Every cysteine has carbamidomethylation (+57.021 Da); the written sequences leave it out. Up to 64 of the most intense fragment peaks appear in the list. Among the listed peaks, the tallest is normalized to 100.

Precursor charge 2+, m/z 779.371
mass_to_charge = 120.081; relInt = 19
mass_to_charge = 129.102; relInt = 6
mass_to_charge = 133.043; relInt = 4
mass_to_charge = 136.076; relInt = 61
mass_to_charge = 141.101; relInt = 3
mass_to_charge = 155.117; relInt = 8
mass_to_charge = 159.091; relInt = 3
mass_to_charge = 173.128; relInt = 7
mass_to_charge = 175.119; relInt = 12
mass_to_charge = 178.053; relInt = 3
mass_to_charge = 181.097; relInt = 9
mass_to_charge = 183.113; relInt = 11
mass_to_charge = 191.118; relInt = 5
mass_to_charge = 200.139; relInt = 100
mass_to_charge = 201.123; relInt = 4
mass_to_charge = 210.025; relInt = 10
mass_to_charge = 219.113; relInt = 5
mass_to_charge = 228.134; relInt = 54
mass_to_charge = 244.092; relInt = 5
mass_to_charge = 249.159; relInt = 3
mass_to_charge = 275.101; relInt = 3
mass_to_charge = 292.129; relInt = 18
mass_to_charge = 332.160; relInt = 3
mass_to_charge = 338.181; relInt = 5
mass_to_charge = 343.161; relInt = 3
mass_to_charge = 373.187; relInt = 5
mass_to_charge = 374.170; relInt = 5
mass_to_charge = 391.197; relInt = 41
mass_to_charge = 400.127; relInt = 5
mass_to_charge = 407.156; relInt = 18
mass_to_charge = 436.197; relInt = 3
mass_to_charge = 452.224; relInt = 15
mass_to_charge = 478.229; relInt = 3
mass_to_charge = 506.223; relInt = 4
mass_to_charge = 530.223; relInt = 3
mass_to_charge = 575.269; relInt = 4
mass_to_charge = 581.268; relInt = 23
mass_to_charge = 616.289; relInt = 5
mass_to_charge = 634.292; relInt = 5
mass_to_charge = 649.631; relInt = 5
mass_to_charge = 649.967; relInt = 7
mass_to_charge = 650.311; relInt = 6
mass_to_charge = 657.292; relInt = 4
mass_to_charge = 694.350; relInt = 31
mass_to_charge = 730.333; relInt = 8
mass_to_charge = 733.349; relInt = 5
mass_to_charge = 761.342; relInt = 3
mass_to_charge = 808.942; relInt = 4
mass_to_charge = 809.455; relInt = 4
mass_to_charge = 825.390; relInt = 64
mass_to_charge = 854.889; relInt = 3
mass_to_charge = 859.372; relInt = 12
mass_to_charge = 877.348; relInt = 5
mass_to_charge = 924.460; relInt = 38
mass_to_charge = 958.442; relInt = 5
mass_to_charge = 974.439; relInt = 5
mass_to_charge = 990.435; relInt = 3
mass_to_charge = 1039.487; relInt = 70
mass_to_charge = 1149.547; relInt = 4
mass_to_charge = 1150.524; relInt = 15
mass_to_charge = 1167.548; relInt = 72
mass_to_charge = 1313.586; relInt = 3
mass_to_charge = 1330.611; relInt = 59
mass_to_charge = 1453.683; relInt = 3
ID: NLYQDVMLENYR - 0.99
PTMs: none
Share of listed intensity explained: 78%
Bonds covered: 10 of 11
Neutral mass: 1556.727 Da
Stretches of unproven order: N1-L2
Peak assignments: 200.139 [a2] | 1167.548 [y9] | 1039.487 [y8] | 825.390 [y6] | 136.076 [immonium Y] | 1330.611 [y10] | 228.134 [b2] | 391.197 [b3] | 924.460 [y7] | 694.350 [y5] | 581.268 [y4] | 292.129 [internal YQ] | 407.156 [internal YQD] | 452.224 [y3] | 1150.524 [y9-NH3] | 175.119 [y1] | 244.092 [internal QD] | 338.181 [y2] | 733.349 [b6] | 374.170 [b3-NH3] | 373.187 [b3-H2O] | 575.269 [y9-H2O^2] | 657.292 [y10-NH3^2] | 506.223 [internal YQDV] | 343.161 [internal QDV] | 1313.586 [y10-NH3]

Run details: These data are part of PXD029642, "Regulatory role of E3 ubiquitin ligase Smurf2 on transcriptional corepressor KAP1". The sample was obtained from Homo sapiens. Experimental condition: strain: HEK293T; material: cells; genotype: FLAG-KAP1 overexpression. Enzyme: trypsin. Instrument: Q Exactive, HCD.